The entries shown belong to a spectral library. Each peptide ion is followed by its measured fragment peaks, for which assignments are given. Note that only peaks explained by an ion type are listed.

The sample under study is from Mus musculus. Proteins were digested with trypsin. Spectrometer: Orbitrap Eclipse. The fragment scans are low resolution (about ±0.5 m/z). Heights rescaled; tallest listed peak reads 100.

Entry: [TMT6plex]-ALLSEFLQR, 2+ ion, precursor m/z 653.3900
273.27 19 a1
286.22 28 y2-NH3
301.23 48 b1
303.16 5 y2
386.37 14 a2
399.25 9 y3-NH3
414.33 41 b2
527.48 33 b3
546.23 13 y4-NH3
563.33 38 y4
596.45 8 b4-H2O
614.50 28 b4
644.54 22 precursor-H2O²⁺
692.38 7 y5
725.46 9 b5-H2O
743.49 100 b5
779.44 27 y6
862.52 19 a6
890.48 67 b6
892.45 35 y7
1003.64 35 b7
1005.57 45 y8
1006.55 6 y8 13C
1131.64 21 b8
Conf.: 99%